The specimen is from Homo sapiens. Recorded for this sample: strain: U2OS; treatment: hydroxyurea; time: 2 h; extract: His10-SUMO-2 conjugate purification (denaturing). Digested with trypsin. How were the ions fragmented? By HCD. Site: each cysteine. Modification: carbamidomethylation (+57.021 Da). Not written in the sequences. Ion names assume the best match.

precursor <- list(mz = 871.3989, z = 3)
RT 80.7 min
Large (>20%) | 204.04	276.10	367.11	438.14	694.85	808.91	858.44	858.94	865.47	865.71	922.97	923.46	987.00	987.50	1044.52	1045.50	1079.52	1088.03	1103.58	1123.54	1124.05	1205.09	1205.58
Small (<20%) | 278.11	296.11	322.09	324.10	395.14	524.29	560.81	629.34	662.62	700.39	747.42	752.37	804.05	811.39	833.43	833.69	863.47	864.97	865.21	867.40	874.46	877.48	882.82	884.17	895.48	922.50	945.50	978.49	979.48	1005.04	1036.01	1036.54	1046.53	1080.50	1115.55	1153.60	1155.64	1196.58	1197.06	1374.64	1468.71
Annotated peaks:
204.04 → b1+
367.11 → b2+
438.14 → b3+
560.81 → y9++
629.34 → y10++
694.85 → y11++
752.37 → y12++
808.91 → y13++
858.44 → y14++
858.94 → y14++ isotope
922.97 → y15++
923.46 → y15++ isotope
978.49 → y16-NH3++
987.00 → y16++
987.50 → y16++ isotope
1044.52 → y17++
1079.52 → y18-NH3++
1088.03 → y18++
1103.58 → y9-NH3+
1123.54 → y19++
1124.05 → y19++ isotope
1196.58 → y20-NH3++
Sequence: (+43.01)-CYASDQEVLDMHGFLRQALCR
Conf.: secure, 99%
Monoisotopic mass: 2611.1730 Da
Share of listed intensity explained: 60%
Backbone bonds with an ion: 12 of 20
Protein match: Protein PML (PML, P29590)
Location: 338-358
Taxon: Homo sapiens
Residues whose order the peaks leave open: G13-R21